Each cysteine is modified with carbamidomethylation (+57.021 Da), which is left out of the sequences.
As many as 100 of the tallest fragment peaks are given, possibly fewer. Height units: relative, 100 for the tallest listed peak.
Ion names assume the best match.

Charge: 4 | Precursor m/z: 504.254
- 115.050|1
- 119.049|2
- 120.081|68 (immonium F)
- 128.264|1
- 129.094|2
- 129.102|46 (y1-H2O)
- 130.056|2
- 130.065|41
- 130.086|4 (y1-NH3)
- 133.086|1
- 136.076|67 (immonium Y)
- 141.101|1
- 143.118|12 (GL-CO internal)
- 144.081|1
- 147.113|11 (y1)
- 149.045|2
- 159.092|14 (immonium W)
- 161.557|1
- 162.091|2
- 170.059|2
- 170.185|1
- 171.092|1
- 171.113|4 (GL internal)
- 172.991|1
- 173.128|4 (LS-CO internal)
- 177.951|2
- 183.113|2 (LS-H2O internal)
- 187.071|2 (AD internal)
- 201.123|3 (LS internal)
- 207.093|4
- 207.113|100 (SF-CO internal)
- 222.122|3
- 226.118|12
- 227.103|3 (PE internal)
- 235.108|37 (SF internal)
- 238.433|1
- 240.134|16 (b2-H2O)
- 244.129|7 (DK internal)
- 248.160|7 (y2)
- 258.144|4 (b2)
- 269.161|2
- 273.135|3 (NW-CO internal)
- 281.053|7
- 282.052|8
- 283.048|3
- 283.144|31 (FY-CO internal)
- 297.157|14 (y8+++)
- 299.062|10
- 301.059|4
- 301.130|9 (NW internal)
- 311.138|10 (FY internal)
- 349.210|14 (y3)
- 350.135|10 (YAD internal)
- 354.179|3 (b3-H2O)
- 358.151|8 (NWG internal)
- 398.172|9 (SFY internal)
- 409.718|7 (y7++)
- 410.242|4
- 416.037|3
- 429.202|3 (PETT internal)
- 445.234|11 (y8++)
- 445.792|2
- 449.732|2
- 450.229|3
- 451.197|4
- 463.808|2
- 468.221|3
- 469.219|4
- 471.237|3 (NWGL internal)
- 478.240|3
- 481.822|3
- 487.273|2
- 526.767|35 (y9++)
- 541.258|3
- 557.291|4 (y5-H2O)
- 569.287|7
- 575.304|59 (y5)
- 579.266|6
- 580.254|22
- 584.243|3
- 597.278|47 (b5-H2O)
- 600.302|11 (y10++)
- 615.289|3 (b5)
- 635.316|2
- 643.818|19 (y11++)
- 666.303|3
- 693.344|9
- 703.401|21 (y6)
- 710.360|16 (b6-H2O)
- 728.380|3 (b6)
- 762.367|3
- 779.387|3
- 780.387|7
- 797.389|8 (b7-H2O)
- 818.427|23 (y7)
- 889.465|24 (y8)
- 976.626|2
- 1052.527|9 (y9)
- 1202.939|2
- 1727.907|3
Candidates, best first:
1. EKNWGLSFYADKPETTK (99%)
Mods: none | Molecular formula: C92H136N22O29 | Monoisotopic mass: 2012.9844 Da | Matched intensity: 78% | Taxon: Homo sapiens | Neutral mass: 2012.987 Da | Order taken from the database: E1-K2, N3-G5, P13-E14

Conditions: Species: Homo sapiens. Method used for fragmentation: HCD.